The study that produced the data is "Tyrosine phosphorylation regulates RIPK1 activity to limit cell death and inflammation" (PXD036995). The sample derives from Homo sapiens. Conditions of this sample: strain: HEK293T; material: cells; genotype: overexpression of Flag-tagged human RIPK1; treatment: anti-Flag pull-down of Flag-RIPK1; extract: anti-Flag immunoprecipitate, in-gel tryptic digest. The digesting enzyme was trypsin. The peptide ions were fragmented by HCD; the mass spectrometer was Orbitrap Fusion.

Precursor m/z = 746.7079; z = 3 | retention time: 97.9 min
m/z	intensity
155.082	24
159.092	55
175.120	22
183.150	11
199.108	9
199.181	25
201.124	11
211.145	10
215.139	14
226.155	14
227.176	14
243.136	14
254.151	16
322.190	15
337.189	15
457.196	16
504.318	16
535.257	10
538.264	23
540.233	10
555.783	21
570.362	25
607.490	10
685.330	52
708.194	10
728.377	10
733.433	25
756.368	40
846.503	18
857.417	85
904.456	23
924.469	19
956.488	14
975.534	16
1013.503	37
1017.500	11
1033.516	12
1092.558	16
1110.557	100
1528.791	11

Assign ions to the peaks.
* 155.082 = internal PG
* 159.092 = imm. W
* 175.120 = y1
* 199.108 = internal TP
* 199.181 = a2
* 201.124 = internal VT
* 227.176 = b2
* 254.151 = internal PGV
* 322.190 = y2
* 457.196 = internal PTEE
* 538.264 = y4
* 555.783 = y10^2+
* 685.330 = y5
* 756.368 = y6
* 857.417 = y7
* 924.469 = b9-H2O
* 956.488 = y8
* 1013.503 = y9
* 1092.558 = y10-H2O
* 1110.557 = y10

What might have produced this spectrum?
LLGTPTEETWPGVTAFSEFR 0.99

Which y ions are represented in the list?
y1, y2, y4, y5, y6, y7, y8, y9 and y10.

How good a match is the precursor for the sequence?
Theoretical m/z 746.7074; mass error +0.6 ppm.

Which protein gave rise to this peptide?
Cyclin-dependent kinase 18 (CDK18, Q07002), residues 356 to 375.